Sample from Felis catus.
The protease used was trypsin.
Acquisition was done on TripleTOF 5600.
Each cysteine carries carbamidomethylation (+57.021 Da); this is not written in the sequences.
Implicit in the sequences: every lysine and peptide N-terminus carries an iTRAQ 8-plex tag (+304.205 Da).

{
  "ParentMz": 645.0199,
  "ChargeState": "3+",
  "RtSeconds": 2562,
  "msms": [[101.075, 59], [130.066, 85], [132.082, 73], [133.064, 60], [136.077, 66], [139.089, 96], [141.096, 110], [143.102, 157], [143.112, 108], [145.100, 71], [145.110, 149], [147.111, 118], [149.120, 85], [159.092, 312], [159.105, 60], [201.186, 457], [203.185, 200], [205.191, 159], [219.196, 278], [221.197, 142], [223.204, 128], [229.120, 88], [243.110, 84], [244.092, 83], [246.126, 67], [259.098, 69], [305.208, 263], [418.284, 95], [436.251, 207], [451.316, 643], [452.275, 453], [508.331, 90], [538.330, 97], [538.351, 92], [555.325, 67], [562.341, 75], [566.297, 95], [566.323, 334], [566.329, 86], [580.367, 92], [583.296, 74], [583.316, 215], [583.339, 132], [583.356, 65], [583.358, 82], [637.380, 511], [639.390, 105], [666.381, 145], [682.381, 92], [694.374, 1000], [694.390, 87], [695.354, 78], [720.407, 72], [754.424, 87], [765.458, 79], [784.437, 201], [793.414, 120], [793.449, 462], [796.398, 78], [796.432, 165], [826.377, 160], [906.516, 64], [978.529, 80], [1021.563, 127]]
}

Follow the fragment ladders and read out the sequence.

Given a precursor m/z of 645.0199 and a charge of 3+, the neutral mass equals 1932.038 Da.

Stepping through the y ions from the C-terminus, beginning from water plus a proton (19.018):
y1 451.316: +432.298 = K(+304.21)
y2 580.367: +129.051 = E
y3 637.380: +57.013 = G
y4 784.437: +147.057 = F
Whole peptide (MH+) minus the last y ion: 1148.61 = a stretch that the mass alone does not identify

b series, N-terminal residue first, counted from a proton (1.007):
b1 452.275: +451.268 = F with the terminal +304.21
b2 566.323: +114.048 = N
b3 694.390: +128.067 = Q
b4 793.449: +99.059 = V
b6 1021.563: +228.114 = tentatively D + L/I, or E + V, order unknown

Given the precursor mass, the b ion at 1021.563 and the y ion at 784.437 break bonds that are 128.05 apart: Q

Sequence with mass gaps: FNQV<gap 228.114>QFGEK.

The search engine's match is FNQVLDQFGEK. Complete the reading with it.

LD accounts for the 228.114 gap (calc. 228.111).
Total: 1932.057 Da calculated, 1932.038 Da from the precursor.

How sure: 0.99
Fragment annotation:
451.316	y1
637.380	y3
793.449	b4
452.275	b1
566.323	b2
784.437	y4
666.381	a3
1021.563	b6
538.330	a2
580.367	y2
694.390	b3
765.458	a4
562.341	y2-H2O